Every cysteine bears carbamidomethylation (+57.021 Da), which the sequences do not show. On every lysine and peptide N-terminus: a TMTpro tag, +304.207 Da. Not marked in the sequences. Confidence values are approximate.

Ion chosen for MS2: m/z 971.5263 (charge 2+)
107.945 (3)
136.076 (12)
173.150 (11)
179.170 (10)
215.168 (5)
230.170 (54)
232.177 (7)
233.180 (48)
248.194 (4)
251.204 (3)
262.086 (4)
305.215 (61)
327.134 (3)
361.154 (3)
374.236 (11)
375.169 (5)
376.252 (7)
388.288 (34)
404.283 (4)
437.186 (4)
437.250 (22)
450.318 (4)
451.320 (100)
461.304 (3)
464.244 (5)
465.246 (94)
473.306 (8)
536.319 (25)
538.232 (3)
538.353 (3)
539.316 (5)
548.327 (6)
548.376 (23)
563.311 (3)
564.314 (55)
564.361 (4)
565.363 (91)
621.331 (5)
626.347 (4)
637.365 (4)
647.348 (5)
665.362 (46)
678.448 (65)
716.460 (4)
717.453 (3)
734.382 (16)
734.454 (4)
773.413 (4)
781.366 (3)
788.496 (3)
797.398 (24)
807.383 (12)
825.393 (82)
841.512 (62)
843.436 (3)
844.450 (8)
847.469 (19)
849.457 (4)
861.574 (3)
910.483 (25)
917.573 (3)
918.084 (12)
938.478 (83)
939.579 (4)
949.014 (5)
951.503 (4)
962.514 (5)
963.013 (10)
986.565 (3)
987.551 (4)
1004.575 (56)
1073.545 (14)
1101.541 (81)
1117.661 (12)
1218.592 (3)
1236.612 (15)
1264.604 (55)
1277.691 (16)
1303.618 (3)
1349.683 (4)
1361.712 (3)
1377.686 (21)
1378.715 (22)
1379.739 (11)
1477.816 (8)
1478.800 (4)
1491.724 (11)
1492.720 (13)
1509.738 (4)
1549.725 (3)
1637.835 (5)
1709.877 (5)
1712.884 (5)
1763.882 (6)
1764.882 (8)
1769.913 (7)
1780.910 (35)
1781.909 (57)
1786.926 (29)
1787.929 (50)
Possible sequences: {"CVTCIYYLNK": 0.99}
Modifications: only the fixed ones; Precursor error: +1.6 ppm; Share of listed intensity explained: 66%; Organism: Homo sapiens; Order not shown by the fragments: none
Peak labels: 451.320 y1, 565.363 y2, 678.448 y3, 841.512 y4, 1004.575 y5, 1117.661 y6, 1277.691 y7, 1477.816 y9, 465.246 b1, 564.314 b2, 665.362 b3, 825.393 b4, 938.478 b5, 1101.541 b6, 1264.604 b7, 1377.686 b8, 1491.724 b9, 987.551 y5-NH3, 1361.712 y8-NH3, 647.348 b3-H2O, 807.383 b4-H2O, 437.250 a1, 536.319 a2, 637.365 a3, 797.398 a4, 910.483 a5, 1073.545 a6, 1236.612 a7, 962.514 parent-H2O^2, 963.013 parent-NH3^2, 262.086 int TC, 327.134 int YY, 361.154 int VTC, 375.169 int TCI, 437.186 int CIY, 538.232 int TCIY, 136.076 Imm-Y, 305.215 tag ion, 1492.720 b9 isotope
Probably co-isolated: AYSFAM(+15.99)GCWPK/2 at m/z 971.50, with 539.316 b2, 548.376 y2, 626.347 b3, 734.454 y3, 773.413 b4, 844.450 b5, 951.503 y5

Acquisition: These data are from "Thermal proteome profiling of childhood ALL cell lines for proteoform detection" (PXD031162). Organism of origin: Homo sapiens. Recorded for this sample: material: cells; health: childhood B cell precursor acute lymphoblastic leukemia; extract: soluble protein after heat treatment; fraction: 56. The protease used was trypsin. The measurements used Q Exactive HF as the mass spectrometer and HCD for fragmentation.